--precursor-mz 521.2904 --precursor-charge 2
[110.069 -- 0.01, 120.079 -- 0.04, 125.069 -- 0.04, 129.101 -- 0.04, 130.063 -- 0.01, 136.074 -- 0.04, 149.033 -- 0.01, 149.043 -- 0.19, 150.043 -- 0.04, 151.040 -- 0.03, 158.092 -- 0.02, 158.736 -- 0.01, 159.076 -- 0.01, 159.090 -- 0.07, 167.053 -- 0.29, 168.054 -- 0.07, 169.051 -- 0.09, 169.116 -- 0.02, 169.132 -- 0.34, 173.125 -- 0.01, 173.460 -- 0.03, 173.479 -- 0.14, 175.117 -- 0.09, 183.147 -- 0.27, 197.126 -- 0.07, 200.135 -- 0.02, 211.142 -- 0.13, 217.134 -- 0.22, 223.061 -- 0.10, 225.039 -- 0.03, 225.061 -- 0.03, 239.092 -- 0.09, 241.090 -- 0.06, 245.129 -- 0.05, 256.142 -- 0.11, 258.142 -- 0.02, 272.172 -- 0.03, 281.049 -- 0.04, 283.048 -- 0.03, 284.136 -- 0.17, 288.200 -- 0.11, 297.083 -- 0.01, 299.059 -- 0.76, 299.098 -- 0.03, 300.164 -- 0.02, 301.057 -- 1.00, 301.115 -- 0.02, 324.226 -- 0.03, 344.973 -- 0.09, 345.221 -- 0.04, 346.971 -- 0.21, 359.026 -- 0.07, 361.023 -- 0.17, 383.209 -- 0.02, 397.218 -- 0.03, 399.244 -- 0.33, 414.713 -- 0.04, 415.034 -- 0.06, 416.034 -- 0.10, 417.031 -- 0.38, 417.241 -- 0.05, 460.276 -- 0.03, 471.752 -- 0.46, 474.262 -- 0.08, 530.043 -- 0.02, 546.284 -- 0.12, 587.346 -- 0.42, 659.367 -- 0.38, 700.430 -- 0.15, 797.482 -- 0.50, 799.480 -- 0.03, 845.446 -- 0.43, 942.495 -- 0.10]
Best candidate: VPWLEEIR (confidence 0.99)
Modified residues: none
Formula: C49H76N12O13
Calculated mass: 1040.5655 Da
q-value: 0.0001
Peak identities:
mz,ion
158.092,y1-NH3
159.090,Imm-W
169.132,a2
175.117,y1
197.126,b2
288.200,y2
383.209,b3
397.218,PWL internal
414.713,y6-NH3²⁺
417.241,y3
471.752,y7²⁺
546.284,y4
659.367,y5
845.446,y6
942.495,y7
Likely co-fragmented peptide: LMPILEAVR, charge 2, m/z 521.31; its peaks: b2 245.129, y3 345.221, y4 474.262, y5 587.346, y6 700.430, y7 797.482

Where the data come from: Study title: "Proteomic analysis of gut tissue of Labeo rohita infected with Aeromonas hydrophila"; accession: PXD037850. The specimen is from Labeo rohita. Conditions of this sample: material: intestine tissue; treatment: vehicle (PBS injection); time: 48 hours post infection. The proteins underwent trypsin digestion. Acquisition details: instrument Orbitrap Fusion, fragmentation HCD.